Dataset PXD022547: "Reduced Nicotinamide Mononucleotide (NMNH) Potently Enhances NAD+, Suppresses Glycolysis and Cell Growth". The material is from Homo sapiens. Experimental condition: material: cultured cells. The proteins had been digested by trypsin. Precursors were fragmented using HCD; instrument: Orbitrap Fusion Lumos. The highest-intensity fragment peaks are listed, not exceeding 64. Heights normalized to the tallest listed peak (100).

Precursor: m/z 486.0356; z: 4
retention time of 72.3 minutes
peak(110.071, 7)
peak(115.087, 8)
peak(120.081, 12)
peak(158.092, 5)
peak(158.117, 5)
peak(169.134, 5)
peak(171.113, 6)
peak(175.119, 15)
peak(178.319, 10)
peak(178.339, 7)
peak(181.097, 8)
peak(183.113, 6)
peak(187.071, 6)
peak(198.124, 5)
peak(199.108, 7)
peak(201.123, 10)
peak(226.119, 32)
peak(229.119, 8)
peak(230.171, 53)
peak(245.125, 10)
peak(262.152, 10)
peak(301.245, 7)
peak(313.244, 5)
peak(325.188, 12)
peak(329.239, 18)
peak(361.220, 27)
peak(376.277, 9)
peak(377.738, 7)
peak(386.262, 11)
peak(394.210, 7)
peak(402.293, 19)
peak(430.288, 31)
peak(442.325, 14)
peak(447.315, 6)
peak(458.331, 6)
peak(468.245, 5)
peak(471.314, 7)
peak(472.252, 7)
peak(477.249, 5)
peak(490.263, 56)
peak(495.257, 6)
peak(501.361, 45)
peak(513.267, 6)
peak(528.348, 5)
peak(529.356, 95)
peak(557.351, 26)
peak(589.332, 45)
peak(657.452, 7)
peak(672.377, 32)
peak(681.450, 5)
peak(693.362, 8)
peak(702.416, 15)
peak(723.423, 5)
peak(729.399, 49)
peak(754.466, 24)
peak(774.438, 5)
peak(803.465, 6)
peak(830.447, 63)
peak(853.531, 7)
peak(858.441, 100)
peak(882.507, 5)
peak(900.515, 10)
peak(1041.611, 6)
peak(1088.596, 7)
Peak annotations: 158.092 is y1-NH3; 171.113 is internal TP-CO; 175.119 is y1; 181.097 is internal TP-H2O; 198.124 is internal PQ-CO; 199.108 is internal TP; 201.123 is internal VE-CO; 226.119 is internal PQ; 229.119 is internal VE; 230.171 is cleaved tag; 245.125 is y2-NH3; 262.152 is y2; 325.188 is internal VPQ; 361.220 is y3; 377.738 is b4++; 402.293 is a1; 430.288 is b1; 472.252 is y4-H2O; 490.263 is y4; 501.361 is a2; 513.267 is internal PQVST; 529.356 is b2; 589.332 is y5; 702.416 is y6; 754.466 is b4; 803.465 is y7; 853.531 is b5; 882.507 is y8-H2O; 900.515 is y8; 1041.611 is b7; 1088.596 is y10
Best hit: [TMT6plex]-K[Lactyl]VPQVSTPTLVEVSR
Reliability: 0.75
Alternative assignments: -
Measured neutral mass: 1940.113 Da